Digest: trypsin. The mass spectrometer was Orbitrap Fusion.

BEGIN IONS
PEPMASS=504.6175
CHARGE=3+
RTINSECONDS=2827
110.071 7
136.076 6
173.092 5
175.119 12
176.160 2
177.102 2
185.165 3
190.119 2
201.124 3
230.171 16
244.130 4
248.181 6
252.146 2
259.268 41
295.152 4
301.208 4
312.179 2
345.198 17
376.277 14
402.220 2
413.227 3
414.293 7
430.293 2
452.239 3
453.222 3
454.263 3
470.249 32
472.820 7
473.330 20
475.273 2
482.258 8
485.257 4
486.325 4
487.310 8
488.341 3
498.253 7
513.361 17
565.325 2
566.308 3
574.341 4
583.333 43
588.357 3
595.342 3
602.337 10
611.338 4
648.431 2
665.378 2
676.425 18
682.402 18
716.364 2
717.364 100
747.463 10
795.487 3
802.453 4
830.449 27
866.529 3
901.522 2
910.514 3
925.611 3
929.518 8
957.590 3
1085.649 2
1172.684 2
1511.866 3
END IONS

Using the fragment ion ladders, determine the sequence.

Given a precursor m/z of 504.6175 and a charge of 3+, the neutral mass equals 1510.831 Da.

y ions: C-terminus first, starting mass water plus a proton (19.018):
y1 175.119: +156.101 = R
y2 312.179: +137.060 = H
y3 413.227: +101.048 = T
y4 470.249: +57.022 = G
y5 583.333: +113.084 = L/I
y6 682.402: +99.069 = V
y7 795.487: +113.085 = L/I
y8 910.514: +115.027 = D
From the last y ion to the whole peptide (MH+): 601.32 = a gap consistent with W + W, after taking off the terminal +229.16

b ions: N-terminus first, starting mass one proton (1.007):
b1 345.198: +344.191 = a gap consistent with D, after taking off the terminal +229.16
b2 402.220: +57.022 = G
b4 602.337: +200.117 = maybe L/I + S, or T + V; order not shown
b5 717.364: +115.027 = D
b6 830.449: +113.085 = L/I
b7 929.518: +99.069 = V

Sequence with mass gaps: [344.191 Da]G[200.117 Da]DLVLGTHR. Each L may be isoleucine.

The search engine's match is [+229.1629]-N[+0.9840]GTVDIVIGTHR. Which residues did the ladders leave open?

344.191 Da is [+229.1629]-N[+0.9840], whose residues add up to 344.190.
200.117 Da is TV, whose residues add up to 200.116.
Whole peptide: calculated 1510.831 Da, measured 1510.831.

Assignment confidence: 99%
Annotated peaks: [(717.364, "b5"), (583.333, "y5"), (470.249, "y4"), (830.449, "b6"), (682.402, "y6"), (345.198, "b1"), (230.171, "intact tag"), (175.119, "y1"), (602.337, "b4"), (929.518, "b7"), (110.071, "imm H"), (802.453, "a6"), (485.257, "b3-H2O"), (574.341, "a4"), (295.152, "y2-NH3"), (795.487, "y7"), (566.308, "y5-NH3"), (413.227, "y3"), (910.514, "y8"), (453.222, "y4-NH3"), (452.239, "y4-H2O"), (201.124, "int TV"), (475.273, "a3"), (402.220, "b2"), (565.325, "y5-H2O"), (312.179, "y2"), (901.522, "a7"), (665.378, "y6-NH3")]